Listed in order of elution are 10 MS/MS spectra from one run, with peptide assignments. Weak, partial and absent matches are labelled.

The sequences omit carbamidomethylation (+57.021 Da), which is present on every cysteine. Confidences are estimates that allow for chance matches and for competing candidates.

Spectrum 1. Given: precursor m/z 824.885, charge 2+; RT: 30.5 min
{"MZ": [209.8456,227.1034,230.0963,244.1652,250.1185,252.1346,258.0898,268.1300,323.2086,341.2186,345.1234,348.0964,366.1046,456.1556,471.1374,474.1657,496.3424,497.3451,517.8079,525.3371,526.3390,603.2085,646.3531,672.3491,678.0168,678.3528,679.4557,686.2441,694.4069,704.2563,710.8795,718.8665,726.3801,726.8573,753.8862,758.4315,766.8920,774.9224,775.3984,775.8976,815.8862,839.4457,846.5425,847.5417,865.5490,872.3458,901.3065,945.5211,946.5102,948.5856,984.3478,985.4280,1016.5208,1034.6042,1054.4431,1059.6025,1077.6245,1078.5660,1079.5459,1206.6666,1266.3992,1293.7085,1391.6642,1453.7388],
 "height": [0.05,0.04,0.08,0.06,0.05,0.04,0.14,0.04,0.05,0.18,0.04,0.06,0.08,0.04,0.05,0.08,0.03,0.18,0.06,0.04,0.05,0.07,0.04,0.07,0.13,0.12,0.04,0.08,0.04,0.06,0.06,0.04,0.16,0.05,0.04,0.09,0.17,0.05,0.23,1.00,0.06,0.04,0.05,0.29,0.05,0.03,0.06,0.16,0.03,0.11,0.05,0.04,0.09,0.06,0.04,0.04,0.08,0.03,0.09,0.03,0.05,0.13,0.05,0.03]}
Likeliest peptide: PCSEETPAIS(ph)PSK(+4)R(+6)
Confidence in the match: 99%
Elemental formula: C58[13C]6H104[2H]4N19O27PS
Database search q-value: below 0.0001
Protein match: Isoform 2 of Deoxyuridine 5'-triphosphate nucleotidohydrolase, mitochondrial (DUT, P33316-2)
Neutral mass: 1647.755 Da
Marked peaks: a2 at 230.0963, b2 at 258.0898, b3 at 345.1234, b4-H2O at 456.1556, b4 at 474.1657, y4 at 497.3451, b5 at 603.2085, y6-H3PO4 at 679.4557, b6-H2O at 686.2441, b6 at 704.2563, p-H3PO4++ at 775.8976, p-H2O++ at 815.8862, y8-H3PO4 at 847.5417, b8 at 872.3458, y8 at 945.5211, y9-H3PO4 at 948.5856, b9 at 985.4280, b10-H3PO4 at 1054.4431, y10-H3PO4 at 1077.6245, y11-H3PO4 at 1206.6666, y12-H3PO4 at 1293.7085, y13-H3PO4 at 1453.7388

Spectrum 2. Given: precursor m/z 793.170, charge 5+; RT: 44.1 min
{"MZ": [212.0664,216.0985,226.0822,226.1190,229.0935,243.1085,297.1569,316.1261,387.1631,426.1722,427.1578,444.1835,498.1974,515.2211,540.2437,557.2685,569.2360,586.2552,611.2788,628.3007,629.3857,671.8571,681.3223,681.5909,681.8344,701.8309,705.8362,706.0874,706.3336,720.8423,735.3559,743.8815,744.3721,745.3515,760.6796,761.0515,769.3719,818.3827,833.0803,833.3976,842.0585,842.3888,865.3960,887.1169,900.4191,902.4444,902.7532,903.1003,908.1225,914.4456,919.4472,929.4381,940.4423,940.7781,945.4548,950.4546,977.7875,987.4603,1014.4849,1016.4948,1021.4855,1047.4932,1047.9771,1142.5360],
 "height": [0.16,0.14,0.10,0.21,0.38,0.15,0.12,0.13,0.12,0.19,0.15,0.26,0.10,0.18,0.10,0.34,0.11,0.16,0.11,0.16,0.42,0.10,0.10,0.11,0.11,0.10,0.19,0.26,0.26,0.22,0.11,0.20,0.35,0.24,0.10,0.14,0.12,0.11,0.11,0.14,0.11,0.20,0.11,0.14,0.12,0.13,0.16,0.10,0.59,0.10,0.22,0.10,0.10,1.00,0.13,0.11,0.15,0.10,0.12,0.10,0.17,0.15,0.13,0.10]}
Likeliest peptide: NNSQIASGQNQPQAAAGSHQLSM(ox)GQPHNAAGPS(ph)PHTLR(+6)
Confidence in the match: 90%
Elemental formula: C152[13C]6H252N57O59PS
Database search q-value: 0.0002
Protein match: Rho GTPase-activating protein 17 (ARHGAP17, Q68EM7)
Neutral mass: 3960.814 Da
Marked peaks: b2-NH3 at 212.0664, int ASG at 216.0985, int AGP at 226.1190, b2 at 229.0935, int PQA at 297.1569, b3 at 316.1261, int SGQN at 387.1631, b4-H2O at 426.1722, b4-NH3 at 427.1578, b4 at 444.1835, b5-NH3 at 540.2437, b5 at 557.2685, b6-NH3 at 611.2788, b6 at 628.3007, y5 at 629.3857, y13-H3PO4++ at 671.8571, y13++ at 720.8423, y23+++ at 818.3827, y24+++ at 842.0585, y24+++ isotope at 842.3888, b9 at 900.4191, y27+++ at 940.7781, y8 at 950.4546, y9 at 1021.4855, b11 at 1142.5360

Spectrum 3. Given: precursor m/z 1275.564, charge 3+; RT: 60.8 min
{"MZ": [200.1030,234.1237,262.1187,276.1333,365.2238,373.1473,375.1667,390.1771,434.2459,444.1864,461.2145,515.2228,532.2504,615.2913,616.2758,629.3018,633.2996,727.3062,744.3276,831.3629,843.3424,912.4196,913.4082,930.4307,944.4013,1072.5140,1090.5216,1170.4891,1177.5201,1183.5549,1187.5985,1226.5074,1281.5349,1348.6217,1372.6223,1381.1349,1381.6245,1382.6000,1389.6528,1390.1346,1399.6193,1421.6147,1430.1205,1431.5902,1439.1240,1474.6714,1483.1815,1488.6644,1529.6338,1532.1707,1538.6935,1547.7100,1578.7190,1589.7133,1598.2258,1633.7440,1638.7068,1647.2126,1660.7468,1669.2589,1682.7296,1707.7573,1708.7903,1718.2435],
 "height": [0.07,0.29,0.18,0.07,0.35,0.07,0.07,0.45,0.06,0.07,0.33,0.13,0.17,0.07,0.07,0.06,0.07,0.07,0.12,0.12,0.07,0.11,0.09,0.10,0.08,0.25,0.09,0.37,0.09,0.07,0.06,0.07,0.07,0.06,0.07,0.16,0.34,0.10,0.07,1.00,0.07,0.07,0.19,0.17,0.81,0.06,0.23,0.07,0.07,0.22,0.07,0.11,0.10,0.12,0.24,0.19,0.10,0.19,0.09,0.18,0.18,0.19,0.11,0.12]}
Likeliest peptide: NFQAATESVPNSGNIHNGSLEQTEEPETSSHS(ph)PSR(+6)
Confidence in the match: 85%
Elemental formula: C147[13C]6H237N48O65P
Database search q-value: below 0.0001
Protein match: Protein FAM193A (FAM193A, P78312)
Neutral mass: 3823.670 Da
Marked peaks: int QA at 200.1030, a2 at 234.1237, b2 at 262.1187, int FQ at 276.1333, y3 at 365.2238, b3-NH3 at 373.1473, b3 at 390.1771, y4-H3PO4 at 434.2459, b4-NH3 at 444.1864, b4 at 461.2145, b5-NH3 at 515.2228, b5 at 532.2504, b6-H2O at 615.2913, b6-NH3 at 616.2758, b6 at 633.2996, b7-H2O at 744.3276, b8-H2O at 831.3629, y7 at 843.3424, b9-H2O at 930.4307, y8 at 944.4013, y10-H3PO4 at 1072.5140, y10 at 1170.4891, y11-H2O at 1281.5349, y26-H3PO4++ at 1390.1346, b14-H2O at 1399.6193, y26-H2O++ at 1430.1205, y26++ at 1439.1240, y27++ at 1488.6644, y13 at 1529.6338, y28++ at 1532.1707, y29-H3PO4++ at 1547.7100, b30++ at 1578.7190, y30-H3PO4++ at 1598.2258, y31-H3PO4++ at 1633.7440, b31-NH3++ at 1638.7068, b31++ at 1647.2126, y32-H3PO4++ at 1669.2589, y31++ at 1682.7296, y32++ at 1718.2435

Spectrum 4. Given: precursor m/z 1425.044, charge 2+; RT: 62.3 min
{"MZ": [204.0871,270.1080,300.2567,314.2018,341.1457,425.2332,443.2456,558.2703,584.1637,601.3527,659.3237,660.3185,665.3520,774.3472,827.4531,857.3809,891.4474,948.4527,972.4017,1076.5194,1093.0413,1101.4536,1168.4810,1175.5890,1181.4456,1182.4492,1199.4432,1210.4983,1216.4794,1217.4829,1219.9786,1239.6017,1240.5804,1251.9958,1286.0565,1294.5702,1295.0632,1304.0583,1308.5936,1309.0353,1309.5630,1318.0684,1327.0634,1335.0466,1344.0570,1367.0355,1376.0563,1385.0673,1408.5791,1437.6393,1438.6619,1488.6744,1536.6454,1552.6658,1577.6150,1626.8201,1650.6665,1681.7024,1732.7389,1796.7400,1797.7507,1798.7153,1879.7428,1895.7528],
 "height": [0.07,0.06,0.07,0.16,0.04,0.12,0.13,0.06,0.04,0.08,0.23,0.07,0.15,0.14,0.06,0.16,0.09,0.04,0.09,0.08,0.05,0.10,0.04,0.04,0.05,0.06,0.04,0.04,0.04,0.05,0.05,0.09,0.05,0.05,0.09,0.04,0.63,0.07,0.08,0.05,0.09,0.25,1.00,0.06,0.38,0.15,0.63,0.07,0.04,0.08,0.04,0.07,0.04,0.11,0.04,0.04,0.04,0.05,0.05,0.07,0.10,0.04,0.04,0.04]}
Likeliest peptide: GLM(ox)AGGR(+6)PEGQYS(ph)EDEDT(ph)DTDEYK(+4)
Confidence in the match: 99%
Elemental formula: C103[13C]6H161[2H]4N29O54P2S
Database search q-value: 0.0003
Protein match: Chaperone Ric-8A (RIC8A, Q9NPQ8)
Neutral mass: 2848.073 Da
Marked peaks: y2 at 314.2018, y3-H2O at 425.2332, y3 at 443.2456, y4 at 558.2703, b7-CH4SO at 601.3527, y5 at 659.3237, b7 at 665.3520, y6 at 774.3472, b9-CH4SO at 827.4531, y7-H3PO4 at 857.3809, b9 at 891.4474, b10 at 948.4527, y8-H3PO4 at 972.4017, b11 at 1076.5194, y9-H3PO4 at 1101.4536, b12-CH4SO at 1175.5890, y9 at 1199.4432, y10-H3PO4 at 1216.4794, y21-H3PO4++ at 1217.4829, b12 at 1239.6017, b13-H3PO4 at 1308.5936, p-H3PO4++ at 1376.0563, b14-H3PO4 at 1437.6393, b15-H3PO4 at 1552.6658, b15 at 1650.6665, b16-H3PO4 at 1681.7024, b17-H3PO4 at 1796.7400, b17-H3PO4 isotope at 1797.7507

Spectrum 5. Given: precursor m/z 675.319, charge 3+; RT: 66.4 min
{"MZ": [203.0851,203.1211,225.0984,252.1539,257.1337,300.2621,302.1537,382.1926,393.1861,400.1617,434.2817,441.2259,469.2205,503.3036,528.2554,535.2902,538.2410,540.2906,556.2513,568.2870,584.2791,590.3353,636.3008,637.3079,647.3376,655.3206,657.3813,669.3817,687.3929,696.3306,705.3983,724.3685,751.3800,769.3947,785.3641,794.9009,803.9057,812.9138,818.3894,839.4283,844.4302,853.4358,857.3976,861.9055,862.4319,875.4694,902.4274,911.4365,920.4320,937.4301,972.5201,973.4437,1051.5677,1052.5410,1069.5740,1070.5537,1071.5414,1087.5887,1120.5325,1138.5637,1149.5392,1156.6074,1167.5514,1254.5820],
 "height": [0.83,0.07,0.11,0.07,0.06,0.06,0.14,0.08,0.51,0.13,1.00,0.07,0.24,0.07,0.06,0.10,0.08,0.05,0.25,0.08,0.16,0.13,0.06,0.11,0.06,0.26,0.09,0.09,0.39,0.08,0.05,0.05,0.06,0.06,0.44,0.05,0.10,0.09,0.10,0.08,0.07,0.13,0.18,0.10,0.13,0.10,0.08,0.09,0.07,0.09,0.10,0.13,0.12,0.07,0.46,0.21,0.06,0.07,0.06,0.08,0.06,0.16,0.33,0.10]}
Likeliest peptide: AMVSPFHSPPSTPSS(ph)PGVR(+6)
Confidence in the match: 95%
Elemental formula: C79[13C]6H133N24O29PS
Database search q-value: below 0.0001
Protein match: CapZ-interacting protein (RCSD1, Q6JBY9)
Neutral mass: 2022.935 Da
Marked peaks: b2 at 203.0851, int HS at 225.0984, y5-H3PO4++ at 252.1539, b3 at 302.1537, y7++ at 393.1861, y4 at 434.2817, int SPFH at 469.2205, y5-H3PO4 at 503.3036, y11-H3PO4++ at 535.2902, y11++ at 584.2791, y6-H3PO4 at 590.3353, y13-H3PO4++ at 647.3376, y7-H3PO4 at 687.3929, y13++ at 696.3306, y15-H3PO4++ at 769.3947, y7 at 785.3641, y16-H3PO4++ at 812.9138, y15++ at 818.3894, b8 at 857.3976, y16++ at 861.9055, y9-H3PO4 at 875.4694, y17-H2O++ at 902.4274, y17++ at 911.4365, y10-H3PO4 at 972.5201, y9 at 973.4437, y11-H3PO4 at 1069.5740, b11-H2O at 1120.5325, y11-H2O at 1149.5392, y12-H3PO4 at 1156.6074, y11 at 1167.5514, y12 at 1254.5820

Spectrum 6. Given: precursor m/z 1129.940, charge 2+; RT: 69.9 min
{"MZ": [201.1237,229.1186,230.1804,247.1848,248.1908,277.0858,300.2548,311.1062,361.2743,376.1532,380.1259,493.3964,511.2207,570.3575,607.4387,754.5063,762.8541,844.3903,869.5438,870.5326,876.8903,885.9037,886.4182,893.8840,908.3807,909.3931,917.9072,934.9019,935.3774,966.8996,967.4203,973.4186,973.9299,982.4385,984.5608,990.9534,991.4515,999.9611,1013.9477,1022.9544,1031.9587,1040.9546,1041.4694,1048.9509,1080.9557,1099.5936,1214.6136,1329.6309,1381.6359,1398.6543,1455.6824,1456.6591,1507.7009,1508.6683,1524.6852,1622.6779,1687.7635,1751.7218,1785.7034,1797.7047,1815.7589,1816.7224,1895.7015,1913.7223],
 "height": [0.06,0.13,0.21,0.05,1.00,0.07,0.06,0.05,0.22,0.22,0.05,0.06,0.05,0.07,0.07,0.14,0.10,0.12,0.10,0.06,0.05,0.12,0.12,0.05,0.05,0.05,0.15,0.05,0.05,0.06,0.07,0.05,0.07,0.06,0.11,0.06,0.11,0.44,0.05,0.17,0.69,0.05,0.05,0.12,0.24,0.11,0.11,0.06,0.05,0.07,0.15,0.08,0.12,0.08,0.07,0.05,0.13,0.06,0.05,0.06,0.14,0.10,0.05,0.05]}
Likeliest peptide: VEM(ox)YS(ph)GS(ph)DDDDDFNK(+4)LPK(+4)
Confidence in the match: 85%
Alternative assignments: VEM(ox)Y(ph)SGS(ph)DDDDDFNK(+4)LPK(+4) (confidence 10%)
These differ only in where the modification sits.
Elemental formula: C88H125[2H]8N21O42P2S
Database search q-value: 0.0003
Protein match: Eukaryotic translation initiation factor 5B (EIF5B, O60841)
Neutral mass: 2257.865 Da
Marked peaks, taking the likeliest candidate: a2 at 201.1237, b2 at 229.1186, y2-H2O at 230.1804, y2 at 248.1908, y3 at 361.2743, b3 at 376.1532, y4 at 493.3964, y5 at 607.4387, y6 at 754.5063, y16-H3PO4++ at 966.8996, y8 at 984.5608, p-H3PO4++ at 1080.9557, y9 at 1099.5936, y10 at 1214.6136, y11 at 1329.6309, y12-H3PO4 at 1398.6543, y13-H3PO4 at 1455.6824, y14-H3PO4 at 1622.6779, b16-H3PO4 at 1913.7223

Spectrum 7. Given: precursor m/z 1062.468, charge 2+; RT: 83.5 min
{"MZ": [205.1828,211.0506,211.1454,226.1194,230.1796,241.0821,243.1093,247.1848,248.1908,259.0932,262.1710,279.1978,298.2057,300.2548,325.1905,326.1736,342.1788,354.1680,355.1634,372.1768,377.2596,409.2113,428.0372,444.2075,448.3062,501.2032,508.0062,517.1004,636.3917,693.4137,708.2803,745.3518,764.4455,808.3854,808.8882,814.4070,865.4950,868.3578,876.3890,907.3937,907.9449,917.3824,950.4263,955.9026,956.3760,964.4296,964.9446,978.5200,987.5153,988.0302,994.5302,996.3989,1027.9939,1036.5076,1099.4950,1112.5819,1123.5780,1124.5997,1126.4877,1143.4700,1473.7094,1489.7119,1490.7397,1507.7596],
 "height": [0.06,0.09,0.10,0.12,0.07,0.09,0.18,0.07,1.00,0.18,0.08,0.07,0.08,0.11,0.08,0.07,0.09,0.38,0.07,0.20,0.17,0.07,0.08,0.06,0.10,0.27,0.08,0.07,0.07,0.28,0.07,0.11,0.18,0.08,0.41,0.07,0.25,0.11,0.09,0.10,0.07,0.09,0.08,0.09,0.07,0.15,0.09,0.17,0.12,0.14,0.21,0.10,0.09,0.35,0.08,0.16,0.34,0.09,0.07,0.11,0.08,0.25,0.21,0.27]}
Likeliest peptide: EELM(ox)SS(ph)DLEETAGSTSIPK(+4)
Confidence in the match: 75%
Alternative assignments: EELM(ox)S(ph)SDLEETAGSTSIPK(+4) (confidence 25%)
These differ only in where the modification sits.
Protein match: Nucleolar protein 56 (NOP56, O00567)
Neutral mass: 2122.921 Da
Marked peaks, taking the likeliest candidate: int IP at 211.1454, y2-H2O at 230.1796, b2-H2O at 241.0821, y2 at 248.1908, b2 at 259.0932, b3-H2O at 354.1680, b3 at 372.1768, y4 at 448.3062, b4-H2O at 501.2032, int M(ox)SS(ph)D at 517.1004, y6 at 636.3917, y7 at 693.4137, y8 at 764.4455, y9 at 865.4950, y16-NH3++ at 868.3578, y10 at 994.5302, y11 at 1123.5780, y15-H3PO4 at 1507.7596

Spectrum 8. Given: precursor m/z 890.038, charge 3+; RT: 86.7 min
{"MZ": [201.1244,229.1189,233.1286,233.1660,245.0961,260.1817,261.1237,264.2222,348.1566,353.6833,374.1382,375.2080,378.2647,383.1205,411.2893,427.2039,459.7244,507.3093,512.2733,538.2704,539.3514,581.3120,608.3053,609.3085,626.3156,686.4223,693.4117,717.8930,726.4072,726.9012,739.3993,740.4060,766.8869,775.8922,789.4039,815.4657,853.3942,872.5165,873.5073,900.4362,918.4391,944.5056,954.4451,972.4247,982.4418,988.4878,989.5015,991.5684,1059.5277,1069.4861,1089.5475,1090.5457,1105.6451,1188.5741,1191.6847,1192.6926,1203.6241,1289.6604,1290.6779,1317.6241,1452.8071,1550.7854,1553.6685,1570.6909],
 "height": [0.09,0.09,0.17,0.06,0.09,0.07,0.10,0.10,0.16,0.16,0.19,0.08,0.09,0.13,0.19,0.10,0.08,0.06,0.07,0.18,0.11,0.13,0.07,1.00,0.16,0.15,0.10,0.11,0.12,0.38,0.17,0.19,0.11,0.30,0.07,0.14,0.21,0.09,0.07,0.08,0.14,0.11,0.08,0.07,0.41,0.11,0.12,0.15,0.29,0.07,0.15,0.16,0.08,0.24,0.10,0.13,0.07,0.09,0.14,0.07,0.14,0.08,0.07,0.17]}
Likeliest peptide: R(+6)PDYAPM(ox)ESS(ph)DEEDEEFQFIK(+4)
Confidence in the match: 85%
Alternative assignments: R(+6)PDYAPM(ox)ES(ph)SDEEDEEFQFIK(+4) (confidence 10%)
These differ only in where the modification sits.
Elemental formula: C105[13C]6H157[2H]4N26O46PS
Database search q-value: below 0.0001
Protein match: Microfibrillar-associated protein 1 (MFAP1, P55081)
Neutral mass: 2667.092 Da
Marked peaks, taking the likeliest candidate: int PM(ox) at 245.0961, b2 at 260.1817, b4-NH3++ at 261.1237, y2 at 264.2222, b6++ at 353.6833, int PM(ox)E at 374.1382, b3 at 375.2080, y3 at 411.2893, b7++ at 427.2039, b4 at 538.2704, y4 at 539.3514, a5 at 581.3120, b5 at 609.3085, y5 at 686.4223, b7-CH4SO at 789.4039, y6 at 815.4657, b7 at 853.3942, b8-CH4SO at 918.4391, y7 at 944.5056, a8 at 954.4451, b8 at 982.4418, y8 at 1059.5277, b9 at 1069.4861, y9 at 1188.5741, y10 at 1317.6241

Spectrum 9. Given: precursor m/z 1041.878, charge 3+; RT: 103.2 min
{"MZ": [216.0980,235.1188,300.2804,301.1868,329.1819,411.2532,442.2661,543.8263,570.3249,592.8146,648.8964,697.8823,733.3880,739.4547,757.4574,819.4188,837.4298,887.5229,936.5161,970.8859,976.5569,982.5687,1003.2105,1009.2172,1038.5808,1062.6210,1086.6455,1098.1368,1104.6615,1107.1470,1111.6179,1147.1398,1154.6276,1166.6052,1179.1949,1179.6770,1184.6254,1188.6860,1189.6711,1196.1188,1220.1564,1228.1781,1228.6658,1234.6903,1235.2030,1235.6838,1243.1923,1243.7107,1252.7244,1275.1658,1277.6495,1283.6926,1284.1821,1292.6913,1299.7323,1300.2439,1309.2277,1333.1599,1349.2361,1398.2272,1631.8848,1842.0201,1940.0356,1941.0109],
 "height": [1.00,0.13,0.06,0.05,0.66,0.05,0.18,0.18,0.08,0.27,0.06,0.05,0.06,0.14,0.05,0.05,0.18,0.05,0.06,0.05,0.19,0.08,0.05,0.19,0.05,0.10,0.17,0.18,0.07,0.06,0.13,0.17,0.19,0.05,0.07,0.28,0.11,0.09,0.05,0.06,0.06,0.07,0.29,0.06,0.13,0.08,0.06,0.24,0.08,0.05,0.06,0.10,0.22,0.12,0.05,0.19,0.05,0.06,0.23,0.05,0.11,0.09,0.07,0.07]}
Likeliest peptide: TNILQYASTR(+6)PPTLS(ph)PIPHIPR(+6)S(ph)PYK(+4)
Confidence in the match: 80%
Alternative assignments: TNILQYASTR(+6)PPT(ph)LSPIPHIPR(+6)S(ph)PYK(+4) (confidence 5%)
These differ only in where the modification sits.
Protein match: Retinoblastoma-associated protein (RB1, P06400)
Neutral mass: 3122.612 Da
Marked peaks, taking the likeliest candidate: b2 at 216.0980, int PH at 235.1188, a3 at 301.1868, b3 at 329.1819, y3 at 411.2532, b4 at 442.2661, y9-H3PO4++ at 543.8263, b5 at 570.3249, y9++ at 592.8146, y11-H3PO4++ at 648.8964, y11++ at 697.8823, b6 at 733.3880, y6-H3PO4 at 739.4547, y6-H2O at 819.4188, y6 at 837.4298, y16-H3PO4++ at 936.5161, p-H3PO4+++ at 1009.2172, y9-H3PO4 at 1086.6455, y19-H3PO4++ at 1111.6179, y20-H3PO4++ at 1147.1398, b10 at 1154.6276, y9-H2O at 1166.6052, y9 at 1184.6254, y20++ at 1196.1188, y21-H3PO4++ at 1228.6658, y21++ at 1277.6495, y22-H3PO4++ at 1292.6913, y22-NH3++ at 1333.1599, y23-H3PO4++ at 1349.2361, y23++ at 1398.2272, b15-H3PO4 at 1631.8848, b17-H3PO4 at 1842.0201

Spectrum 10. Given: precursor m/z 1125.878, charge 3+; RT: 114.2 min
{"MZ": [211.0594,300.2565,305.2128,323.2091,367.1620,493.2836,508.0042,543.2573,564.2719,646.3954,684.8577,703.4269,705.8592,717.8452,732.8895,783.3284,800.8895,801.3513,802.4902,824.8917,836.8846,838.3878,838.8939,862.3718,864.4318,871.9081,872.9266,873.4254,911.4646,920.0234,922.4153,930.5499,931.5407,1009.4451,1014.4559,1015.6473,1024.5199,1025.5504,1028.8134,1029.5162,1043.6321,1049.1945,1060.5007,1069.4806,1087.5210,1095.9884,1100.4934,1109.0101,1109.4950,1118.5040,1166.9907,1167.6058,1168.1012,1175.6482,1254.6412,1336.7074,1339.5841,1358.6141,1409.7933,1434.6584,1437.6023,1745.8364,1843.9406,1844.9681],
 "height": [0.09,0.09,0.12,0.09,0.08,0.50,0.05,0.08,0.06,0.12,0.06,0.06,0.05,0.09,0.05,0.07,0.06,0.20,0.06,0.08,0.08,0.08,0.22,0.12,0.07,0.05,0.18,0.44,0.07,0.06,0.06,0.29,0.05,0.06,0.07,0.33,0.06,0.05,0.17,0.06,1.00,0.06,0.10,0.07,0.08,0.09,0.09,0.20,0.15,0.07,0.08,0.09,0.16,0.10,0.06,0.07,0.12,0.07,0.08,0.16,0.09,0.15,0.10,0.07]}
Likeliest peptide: R(+6)VVLGDGVQLPPGDYSTT(ph)PGGTLFSTT(ph)PGGTR(+6)
Confidence in the match: 25%
Alternative assignments: R(+6)VVLGDGVQLPPGDYSTT(ph)PGGTLFS(ph)TTPGGTR(+6) (confidence 15%); R(+6)VVLGDGVQLPPGDYS(ph)TTPGGTLFSTT(ph)PGGTR(+6) (confidence 15%); R(+6)VVLGDGVQLPPGDYS(ph)TTPGGTLFS(ph)TTPGGTR(+6) (confidence 5%)
These differ only in where the modification sits.
Neutral mass: 3374.612 Da
Marked peaks, taking the likeliest candidate: int PPGD at 367.1620, y5 at 493.2836, b6 at 646.3954, b7 at 703.4269, y14++ at 717.8452, b8 at 802.4902, y8 at 862.3718, y9-H3PO4 at 911.4646, b9 at 930.5499, y9 at 1009.4451, b10 at 1043.6321, y21-H3PO4++ at 1069.4806, y22++ at 1166.9907, y14-H3PO4 at 1336.7074, b14 at 1409.7933, y14 at 1434.6584, b18-H3PO4 at 1843.9406

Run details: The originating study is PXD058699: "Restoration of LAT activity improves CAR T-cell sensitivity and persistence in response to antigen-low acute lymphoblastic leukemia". The specimen is from Homo sapiens. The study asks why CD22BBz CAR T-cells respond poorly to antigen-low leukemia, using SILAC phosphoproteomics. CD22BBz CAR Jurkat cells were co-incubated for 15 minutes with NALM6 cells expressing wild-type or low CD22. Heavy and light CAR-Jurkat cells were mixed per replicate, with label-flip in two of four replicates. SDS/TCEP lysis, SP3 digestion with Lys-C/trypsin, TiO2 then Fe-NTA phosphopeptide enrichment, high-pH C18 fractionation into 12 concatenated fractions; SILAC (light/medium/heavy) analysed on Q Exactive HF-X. Experimental condition: strain: Jurkat (CD22BBz CAR clone) co-incubated with NALM6; material: cells; time: 15 min co-incubation; extract: phosphopeptides (TiO2 and Fe-NTA enrichment); fraction: high pH fraction 5. Digested with trypsin. Peptides were fragmented with HCD and the spectra were recorded on Q Exactive HF-X.